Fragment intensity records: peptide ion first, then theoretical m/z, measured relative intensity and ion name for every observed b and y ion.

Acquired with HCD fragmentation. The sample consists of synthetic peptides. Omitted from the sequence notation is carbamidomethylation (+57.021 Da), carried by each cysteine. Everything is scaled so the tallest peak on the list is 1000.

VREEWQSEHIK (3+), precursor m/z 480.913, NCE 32
147.113; 123 "y1" | 193.113; 4 "b3(2+)" | 199.132; 18 "y3(2+)"
256.177; 77 "b2" | 257.635; 20 "b4(2+)" | 260.197; 123 "y2"
263.653; 5 "y4(2+)" | 307.169; 68 "y5(2+)" | 350.674; 180 "b5(2+)"
371.198; 9 "y6(2+)" | 385.219; 102 "b3" | 397.256; 190 "y3"
414.704; 33 "b6(2+)" | 458.220; 10 "b7(2+)" | 514.262; 1000 "b4"
526.298; 91 "y4" | 591.270; 48 "b9(2+)" | 613.330; 560 "y5"
647.812; 84 "b10(2+)" | 671.331; 41 "y10(2+)" | 700.341; 277 "b5"
741.389; 92 "y6" | 828.400; 40 "b6" | 915.432; 9 "b7"
927.468; 7 "y7" | 1044.474; 41 "b8" | 1181.533; 4 "b9"

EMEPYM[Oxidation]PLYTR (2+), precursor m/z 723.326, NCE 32
175.119; 51 "y1" | 261.090; 154 "b2" | 276.167; 82 "y2"
325.187; 16 "y5(2+)" | 390.133; 32 "b3" | 398.705; 44 "y6(2+)"
439.230; 108 "y3" | 480.236; 20 "y7(2+)" | 528.763; 438 "y8(2+)"
649.367; 1000 "y5" | 650.249; 10 "b5" | 796.402; 202 "y6"
959.466; 133 "y7" | 1056.518; 439 "y8" | 1185.561; 68 "y9"

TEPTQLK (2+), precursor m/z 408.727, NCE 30
147.113; 781 "y1" | 231.098; 340 "b2" | 260.197; 274 "y2"
293.682; 327 "y5(2+)" | 388.255; 32 "y3" | 489.303; 157 "y4"
586.356; 1000 "y5"